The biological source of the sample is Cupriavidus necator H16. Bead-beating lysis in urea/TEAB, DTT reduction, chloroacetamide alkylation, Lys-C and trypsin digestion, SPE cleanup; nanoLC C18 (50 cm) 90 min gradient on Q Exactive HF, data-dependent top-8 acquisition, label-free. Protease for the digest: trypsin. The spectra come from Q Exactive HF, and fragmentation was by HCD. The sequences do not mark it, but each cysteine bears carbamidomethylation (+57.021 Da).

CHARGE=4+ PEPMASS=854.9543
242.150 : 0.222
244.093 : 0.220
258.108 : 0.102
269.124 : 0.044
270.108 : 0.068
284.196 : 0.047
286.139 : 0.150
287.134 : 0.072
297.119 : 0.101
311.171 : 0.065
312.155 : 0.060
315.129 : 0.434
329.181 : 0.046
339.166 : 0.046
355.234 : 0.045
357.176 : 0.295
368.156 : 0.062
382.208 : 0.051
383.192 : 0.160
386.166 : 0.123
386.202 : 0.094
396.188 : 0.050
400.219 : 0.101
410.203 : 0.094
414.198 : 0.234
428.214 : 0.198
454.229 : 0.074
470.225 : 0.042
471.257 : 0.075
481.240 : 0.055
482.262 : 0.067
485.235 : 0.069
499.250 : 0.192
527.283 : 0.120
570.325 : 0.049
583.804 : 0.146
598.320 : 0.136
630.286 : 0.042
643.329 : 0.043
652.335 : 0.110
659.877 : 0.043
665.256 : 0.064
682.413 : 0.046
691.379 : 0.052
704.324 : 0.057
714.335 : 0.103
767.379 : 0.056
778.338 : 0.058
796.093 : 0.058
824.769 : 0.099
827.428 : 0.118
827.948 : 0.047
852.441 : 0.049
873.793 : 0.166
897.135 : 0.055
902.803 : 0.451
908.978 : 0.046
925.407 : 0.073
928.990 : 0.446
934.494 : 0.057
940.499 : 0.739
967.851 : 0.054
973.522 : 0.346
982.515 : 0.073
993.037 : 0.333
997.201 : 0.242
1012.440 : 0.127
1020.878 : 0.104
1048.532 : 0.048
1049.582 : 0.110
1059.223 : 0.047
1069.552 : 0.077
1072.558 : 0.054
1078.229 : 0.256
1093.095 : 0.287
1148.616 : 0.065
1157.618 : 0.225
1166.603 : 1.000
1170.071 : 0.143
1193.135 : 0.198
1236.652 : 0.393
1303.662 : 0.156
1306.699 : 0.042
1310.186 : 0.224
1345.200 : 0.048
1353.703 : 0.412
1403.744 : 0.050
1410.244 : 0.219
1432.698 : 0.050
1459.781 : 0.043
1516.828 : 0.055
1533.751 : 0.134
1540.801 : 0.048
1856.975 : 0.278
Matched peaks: y5 = 714.335; y6 +I = 827.428; y7 +L = 940.499; y8 +E = 1069.552; y9 +P = 1166.603; y9(2+) = 583.804; y10 +H = 1303.662; y10(2+) = 652.335; y11 +E = 1432.698; y12 +T = 1533.751; y12(2+) = 767.379; y15 +PLI = 1856.975; y15(2+) = 928.990; y17(2+) +IK = 1049.582; y18(2+) +S = 1093.095; y19(2+) +E = 1157.618; y20(2+) +A = 1193.135; y21(2+) +S = 1236.652; y21(3+) = 824.769; y22(2+) +F = 1310.186; y22(3+) = 873.793; y23(2+) +S = 1353.703; y23(3+) = 902.803; y24(2+) +L = 1410.244; y25(2+) +V = 1459.781; y25(3+) = 973.522; y26(3+) +A = 997.201; y27(3+) +A = 1020.878; y28(3+) +D = 1059.223; y29(3+) +G = 1078.229; b3 +ALG = 242.150; b4 +D = 357.176; b5 +A = 428.214; b6 +A = 499.250; b7 +V = 598.320; y10-H2O(2+) = 643.329; y19-H2O(2+) = 1148.616; y23-NH3(2+) = 1345.200; b4-H2O = 339.166; b5-H2O = 410.203; b6-H2O = 481.240; a4 = 329.181; a5 = 400.219; a6 = 471.257; a7 = 570.325; internal GDA = 244.093; internal DAA = 258.108; internal AVL = 284.196; internal LGD = 286.139; internal GDAA = 315.129; internal AAVL = 355.234; internal TEH = 368.156; internal PLITEH = 691.379
Proposed peptides:
1) ALGDAAVLSFSAESIKPLITEHPELIFNFMR - very strong
Molecular formula: C157H246N38O45S
Monoisotopic mass: 3415.7850 Da
Mass error: +0.9 ppm
Explained intensity: 76%
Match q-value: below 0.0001
Protein match: Cyclic nucleotide-binding domain-containing protein (hoxI, Q79IN9)
Taxon: Cupriavidus necator
Measured neutral mass: 3415.788 Da
Order not shown by the fragments: A1-L2, I15-K16, P17-I19, F27-R31